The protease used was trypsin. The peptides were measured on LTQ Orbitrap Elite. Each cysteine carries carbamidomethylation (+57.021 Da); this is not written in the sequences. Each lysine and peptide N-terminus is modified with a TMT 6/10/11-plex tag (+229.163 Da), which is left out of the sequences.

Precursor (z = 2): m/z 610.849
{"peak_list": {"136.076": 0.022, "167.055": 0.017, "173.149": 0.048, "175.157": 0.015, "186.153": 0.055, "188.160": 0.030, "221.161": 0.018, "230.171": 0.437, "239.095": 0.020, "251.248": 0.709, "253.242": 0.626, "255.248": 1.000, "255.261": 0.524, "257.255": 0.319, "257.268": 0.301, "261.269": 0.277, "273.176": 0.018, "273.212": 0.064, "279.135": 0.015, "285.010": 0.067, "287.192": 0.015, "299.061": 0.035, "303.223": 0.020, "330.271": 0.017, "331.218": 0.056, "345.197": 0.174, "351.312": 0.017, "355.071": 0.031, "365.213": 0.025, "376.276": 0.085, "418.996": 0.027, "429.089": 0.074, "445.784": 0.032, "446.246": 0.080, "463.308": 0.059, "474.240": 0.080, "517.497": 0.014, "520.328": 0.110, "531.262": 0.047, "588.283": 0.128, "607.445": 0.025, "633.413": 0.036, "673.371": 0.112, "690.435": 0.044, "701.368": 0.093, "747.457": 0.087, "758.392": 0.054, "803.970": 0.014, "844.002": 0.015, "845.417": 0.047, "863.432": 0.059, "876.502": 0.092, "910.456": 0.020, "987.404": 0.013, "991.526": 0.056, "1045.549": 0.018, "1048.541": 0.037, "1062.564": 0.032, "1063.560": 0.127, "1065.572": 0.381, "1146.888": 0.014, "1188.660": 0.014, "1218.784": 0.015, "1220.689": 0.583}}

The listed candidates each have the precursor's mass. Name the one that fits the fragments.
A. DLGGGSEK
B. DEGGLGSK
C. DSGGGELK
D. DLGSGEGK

Select B (DEGGLGSK). Matched b and y ions by option: 4 for A, 14 for B, 4 for C and 4 for D.

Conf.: 0.99
Interpreted peaks: 1220.69 (p+); 230.17 (whole tag); 345.20 (b1+); 588.28 (b4+); 673.37 (a5+); 520.33 (y3+); 701.37 (b5+); 876.50 (y7+); 747.46 (y6+); 376.28 (y1+); 474.24 (b2+); 446.25 (a2+); 463.31 (y2+); 758.39 (b6+); 845.42 (b7+); 531.26 (b3+); 690.44 (y5+); 633.41 (y4+)